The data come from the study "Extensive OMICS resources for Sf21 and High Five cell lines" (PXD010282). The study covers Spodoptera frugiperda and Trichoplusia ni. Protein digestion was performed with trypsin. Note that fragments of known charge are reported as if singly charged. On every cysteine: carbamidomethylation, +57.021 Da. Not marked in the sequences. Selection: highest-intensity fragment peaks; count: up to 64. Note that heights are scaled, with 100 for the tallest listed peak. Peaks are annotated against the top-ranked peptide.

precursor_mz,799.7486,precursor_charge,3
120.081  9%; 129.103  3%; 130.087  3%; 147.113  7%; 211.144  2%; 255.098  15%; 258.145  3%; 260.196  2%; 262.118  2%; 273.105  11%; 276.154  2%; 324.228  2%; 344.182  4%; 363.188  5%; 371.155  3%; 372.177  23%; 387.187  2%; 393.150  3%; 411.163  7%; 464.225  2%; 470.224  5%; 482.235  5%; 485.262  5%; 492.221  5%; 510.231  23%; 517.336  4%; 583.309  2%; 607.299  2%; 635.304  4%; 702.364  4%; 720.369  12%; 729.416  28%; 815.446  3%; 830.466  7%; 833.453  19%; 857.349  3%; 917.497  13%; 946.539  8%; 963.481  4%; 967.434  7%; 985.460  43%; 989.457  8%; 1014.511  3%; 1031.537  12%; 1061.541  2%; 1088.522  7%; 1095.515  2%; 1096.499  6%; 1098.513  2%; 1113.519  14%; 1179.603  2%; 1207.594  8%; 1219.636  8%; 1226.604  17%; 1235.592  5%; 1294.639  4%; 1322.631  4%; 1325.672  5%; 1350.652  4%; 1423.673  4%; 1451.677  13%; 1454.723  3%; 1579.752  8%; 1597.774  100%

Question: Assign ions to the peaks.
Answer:
y1 +K 147.113
y2 +I 260.196
y5 +SAV 517.336
y7 +PD 729.416
y8 +T 830.466
y9 +S 917.497
y10 +N 1031.537
y13 +GDF 1350.652
b4 411.163
b5 +V 510.231
b7 +PI 720.369
b8 +I 833.453
b9 +L 946.539
b12 +TGD 1219.636
y1-H2O 129.103
y1-NH3 130.087
y10-NH3 1014.511
b4-H2O 393.150
b5-H2O 492.221
b7-H2O 702.364
b8-H2O 815.446
a5 482.235
int SAV 258.145
int PII 324.228
int PDSA 371.155
int LTGD 387.187
int PDSAV 470.224
int PDSAVI 583.309
immonium F 120.081

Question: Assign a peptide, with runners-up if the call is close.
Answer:
#1 ESGHVPIILTGDFNSTPDSAVIK [firm]

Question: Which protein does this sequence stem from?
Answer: Protein angel isoform X1 (LOC113504112, A0A7E5WMR9, Trichoplusia ni), residues 329 to 351.

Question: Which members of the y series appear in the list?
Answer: y1, y2, y5, y7, y8, y9, y10 and y13.

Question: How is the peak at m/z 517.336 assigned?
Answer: The peak at m/z 517.336 comes from y5, that is, the last 5 residues (SAVIK), charge 1+.